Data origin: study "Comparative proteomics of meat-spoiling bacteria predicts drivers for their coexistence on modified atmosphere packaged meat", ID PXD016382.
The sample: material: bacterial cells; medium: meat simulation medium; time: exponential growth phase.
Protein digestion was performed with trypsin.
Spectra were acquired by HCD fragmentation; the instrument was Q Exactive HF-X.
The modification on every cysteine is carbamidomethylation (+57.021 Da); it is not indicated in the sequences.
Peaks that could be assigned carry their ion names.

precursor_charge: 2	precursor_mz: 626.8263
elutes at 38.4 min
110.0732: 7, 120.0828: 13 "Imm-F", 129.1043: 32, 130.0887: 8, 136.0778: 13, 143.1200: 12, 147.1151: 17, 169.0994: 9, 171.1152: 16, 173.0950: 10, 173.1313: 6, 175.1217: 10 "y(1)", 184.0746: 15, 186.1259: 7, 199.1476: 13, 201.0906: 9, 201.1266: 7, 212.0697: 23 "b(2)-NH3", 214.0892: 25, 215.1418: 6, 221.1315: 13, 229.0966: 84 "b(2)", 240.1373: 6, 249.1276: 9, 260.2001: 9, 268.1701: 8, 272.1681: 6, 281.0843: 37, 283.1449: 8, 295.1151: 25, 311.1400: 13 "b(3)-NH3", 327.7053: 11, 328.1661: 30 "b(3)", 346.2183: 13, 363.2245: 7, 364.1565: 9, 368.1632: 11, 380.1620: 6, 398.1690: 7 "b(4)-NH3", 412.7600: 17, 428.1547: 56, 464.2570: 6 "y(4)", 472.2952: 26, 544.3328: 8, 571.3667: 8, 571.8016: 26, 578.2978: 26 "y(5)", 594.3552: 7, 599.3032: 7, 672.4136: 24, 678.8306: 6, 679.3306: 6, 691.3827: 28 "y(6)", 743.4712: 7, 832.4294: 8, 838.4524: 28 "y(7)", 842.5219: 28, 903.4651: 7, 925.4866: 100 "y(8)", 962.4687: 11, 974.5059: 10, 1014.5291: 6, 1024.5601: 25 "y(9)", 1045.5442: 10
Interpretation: NNVSFINSTTR
Certainty: 0.99
Alternative assignments: none close
Calculated monoisotopic mass: 1251.6208 Da
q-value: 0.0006